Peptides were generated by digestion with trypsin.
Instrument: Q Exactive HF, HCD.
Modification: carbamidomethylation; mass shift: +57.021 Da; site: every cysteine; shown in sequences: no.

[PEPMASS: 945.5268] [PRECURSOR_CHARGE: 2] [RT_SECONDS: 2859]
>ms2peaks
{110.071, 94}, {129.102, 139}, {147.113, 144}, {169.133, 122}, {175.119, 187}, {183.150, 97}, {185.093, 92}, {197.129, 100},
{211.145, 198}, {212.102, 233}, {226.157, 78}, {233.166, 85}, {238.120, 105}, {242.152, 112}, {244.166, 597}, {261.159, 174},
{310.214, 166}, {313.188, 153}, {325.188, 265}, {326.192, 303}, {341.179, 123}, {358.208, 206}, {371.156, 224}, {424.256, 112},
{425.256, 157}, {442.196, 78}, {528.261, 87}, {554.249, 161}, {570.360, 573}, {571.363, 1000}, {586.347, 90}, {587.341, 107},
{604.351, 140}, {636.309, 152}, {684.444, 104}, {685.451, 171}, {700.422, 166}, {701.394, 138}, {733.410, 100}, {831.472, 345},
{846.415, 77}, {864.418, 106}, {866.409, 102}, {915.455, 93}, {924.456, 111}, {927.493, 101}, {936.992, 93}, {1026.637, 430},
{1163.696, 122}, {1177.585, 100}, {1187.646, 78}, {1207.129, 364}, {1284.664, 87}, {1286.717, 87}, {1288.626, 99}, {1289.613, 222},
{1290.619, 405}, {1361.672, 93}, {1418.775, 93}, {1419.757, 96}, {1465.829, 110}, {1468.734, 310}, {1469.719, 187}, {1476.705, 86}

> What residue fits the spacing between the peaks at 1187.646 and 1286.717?
They sit 99.071 apart, and that matches valine (V) (residue mass 99.068).

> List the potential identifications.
{"IDPVSNTHPLLVFVNPK": "99%"}

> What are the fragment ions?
[(147.113, "y1"), (244.166, "y2"), (358.208, "y3"), (604.351, "y5"), (1026.637, "y9"), (1163.696, "y10"), (1465.829, "y13"), (733.410, "y13 2+"), (831.472, "y15 2+"), (864.418, "b8"), (1187.646, "b11"), (1286.717, "b12"), (129.102, "y1-H2O"), (226.157, "y2-H2O"), (341.179, "y3-NH3"), (846.415, "b8-H2O"), (636.309, "int PVSNTH"), (110.071, "H immonium")]

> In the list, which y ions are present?
y1, y2, y3, y5, y9, y10, y13 and y15.